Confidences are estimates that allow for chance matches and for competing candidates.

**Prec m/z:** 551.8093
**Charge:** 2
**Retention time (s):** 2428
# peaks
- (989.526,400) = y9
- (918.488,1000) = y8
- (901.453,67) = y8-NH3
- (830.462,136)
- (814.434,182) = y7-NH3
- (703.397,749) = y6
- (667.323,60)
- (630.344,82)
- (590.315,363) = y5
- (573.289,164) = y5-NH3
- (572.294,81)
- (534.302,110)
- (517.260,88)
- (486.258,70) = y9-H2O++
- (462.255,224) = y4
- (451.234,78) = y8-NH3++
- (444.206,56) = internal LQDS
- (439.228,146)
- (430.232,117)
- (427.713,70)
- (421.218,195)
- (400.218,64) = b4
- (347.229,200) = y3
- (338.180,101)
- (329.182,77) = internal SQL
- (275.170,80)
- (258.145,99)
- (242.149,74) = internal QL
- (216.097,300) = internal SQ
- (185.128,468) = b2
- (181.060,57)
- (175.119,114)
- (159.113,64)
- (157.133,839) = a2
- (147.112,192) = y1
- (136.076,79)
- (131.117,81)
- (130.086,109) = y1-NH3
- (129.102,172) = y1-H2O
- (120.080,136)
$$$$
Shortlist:
  LASQLQDSLK - high
Precursor error: +1.0 ppm | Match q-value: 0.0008 | From protein: Vinculin (VCL, P18206) | Protein's organism: Homo sapiens | Neutral mass: 1101.604 Da

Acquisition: Material from Homo sapiens was analysed. Experimental condition: material: L-PRF conditioned medium; extract: conditioned medium, 3 kDa ultrafiltration. Proteolytic enzyme: trypsin. Fragment spectra were generated by HCD and measured on LTQ Orbitrap Elite.